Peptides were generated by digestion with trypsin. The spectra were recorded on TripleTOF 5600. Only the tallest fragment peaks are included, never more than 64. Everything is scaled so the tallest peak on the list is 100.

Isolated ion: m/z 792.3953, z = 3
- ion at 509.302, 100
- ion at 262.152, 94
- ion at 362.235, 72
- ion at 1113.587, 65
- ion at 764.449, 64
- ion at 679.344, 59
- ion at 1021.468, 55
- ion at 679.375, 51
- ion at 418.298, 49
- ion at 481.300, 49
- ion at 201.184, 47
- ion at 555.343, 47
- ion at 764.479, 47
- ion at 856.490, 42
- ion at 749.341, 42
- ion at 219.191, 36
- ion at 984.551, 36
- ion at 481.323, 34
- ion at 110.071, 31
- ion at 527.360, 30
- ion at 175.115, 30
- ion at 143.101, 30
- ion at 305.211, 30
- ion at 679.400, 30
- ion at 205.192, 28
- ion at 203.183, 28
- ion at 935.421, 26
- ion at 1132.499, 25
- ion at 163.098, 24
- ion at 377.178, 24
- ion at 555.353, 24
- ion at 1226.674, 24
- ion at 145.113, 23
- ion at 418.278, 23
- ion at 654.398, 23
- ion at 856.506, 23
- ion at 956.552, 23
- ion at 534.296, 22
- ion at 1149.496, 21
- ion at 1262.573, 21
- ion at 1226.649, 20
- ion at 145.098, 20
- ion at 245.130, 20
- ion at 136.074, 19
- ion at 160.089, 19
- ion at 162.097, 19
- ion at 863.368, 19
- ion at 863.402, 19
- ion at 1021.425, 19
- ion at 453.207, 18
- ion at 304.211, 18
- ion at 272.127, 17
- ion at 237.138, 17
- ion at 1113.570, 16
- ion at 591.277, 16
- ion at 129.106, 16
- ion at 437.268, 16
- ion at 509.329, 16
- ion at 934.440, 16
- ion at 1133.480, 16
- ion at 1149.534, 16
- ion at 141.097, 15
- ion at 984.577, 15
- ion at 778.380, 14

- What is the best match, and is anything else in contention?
  (+304.21)-IHVSDQELQSANASVDDSR
ID confidence: 0.99
Next best: none

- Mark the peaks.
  [(110.071, "immonium H"), (175.115, "y1"), (262.152, "y2"), (305.211, "intact tag"), (377.178, "y3"), (418.298, "b1"), (527.360, "a2"), (555.353, "b2"), (591.277, "y5"), (749.341, "y7"), (856.490, "b5"), (863.402, "y8"), (934.440, "y9"), (956.552, "a6"), (984.551, "b6"), (1021.468, "y10"), (1113.587, "b7"), (1132.499, "y11-NH3"), (1149.496, "y11"), (1226.674, "b8"), (1262.573, "y12")]

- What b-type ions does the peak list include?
  b1, b2, b5, b6, b7 and b8.

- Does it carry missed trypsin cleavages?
  No, none.

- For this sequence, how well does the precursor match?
  Theoretical m/z 792.3962; mass error -1.1 ppm.

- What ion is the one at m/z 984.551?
  The peak at m/z 984.551 comes from b6, that is, the first 6 residues (IHVSDQ), charge 1+.